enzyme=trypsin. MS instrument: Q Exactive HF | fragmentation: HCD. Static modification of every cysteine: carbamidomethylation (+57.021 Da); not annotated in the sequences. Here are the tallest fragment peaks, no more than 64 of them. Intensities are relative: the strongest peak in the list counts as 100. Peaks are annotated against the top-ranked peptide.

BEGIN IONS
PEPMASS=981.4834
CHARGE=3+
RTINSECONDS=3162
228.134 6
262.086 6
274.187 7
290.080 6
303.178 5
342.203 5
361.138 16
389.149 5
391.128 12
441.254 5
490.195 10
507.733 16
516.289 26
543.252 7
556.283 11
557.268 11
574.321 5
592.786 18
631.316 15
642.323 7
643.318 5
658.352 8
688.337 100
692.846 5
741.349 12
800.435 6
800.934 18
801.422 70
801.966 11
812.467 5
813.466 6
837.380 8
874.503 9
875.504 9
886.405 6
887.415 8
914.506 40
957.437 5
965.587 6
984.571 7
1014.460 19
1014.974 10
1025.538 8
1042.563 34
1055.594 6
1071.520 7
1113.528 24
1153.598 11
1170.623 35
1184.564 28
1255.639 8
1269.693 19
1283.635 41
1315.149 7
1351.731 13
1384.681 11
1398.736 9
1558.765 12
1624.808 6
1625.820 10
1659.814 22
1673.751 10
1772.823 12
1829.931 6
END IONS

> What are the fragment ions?
- y6, 688.337
- y7, 801.422
- b13, 1283.635
- y8, 914.506
- y10, 1170.623
- y9, 1042.563
- b12, 1184.564
- y4, 516.289
- b11, 1113.528
- y14, 1659.814
- y11, 1269.693
- b10, 1014.460
- b12²⁺, 592.786
- b10²⁺, 507.733
- y5, 631.316
- y13, 1558.765
- b17, 1772.823
- int TCE, 391.128
- y10-NH3, 1153.598
- b11²⁺, 557.268
- b14, 1384.681
- b5, 556.283
- b16, 1673.751
- int VTCE, 490.195
- b19²⁺, 1014.974
- y12, 1398.736
- b16²⁺, 837.380
- a13, 1255.639
- y9-NH3, 1025.538
- b20²⁺, 1071.520
- y2, 274.187
- b13²⁺, 642.323
- b2, 228.134
- int TC, 262.086
- int CE, 290.080
- y16, 1829.931
- b6, 643.318
- int CEV, 389.149
- b4, 441.254
- b14²⁺, 692.846

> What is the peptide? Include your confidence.
VQGRN(+0.98)SAGNEVAVTCEVQQLLGDNQVR
ID confidence: 0.95

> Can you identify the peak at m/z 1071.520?
The peak at m/z 1071.520 is the ion b20²⁺, which here means the first 20 residues (VQGRNSAGNEVAVTCEVQQL), charge 2+.

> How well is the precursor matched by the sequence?
Referenced to the computed m/z of 981.4843, the error is -1.0 ppm.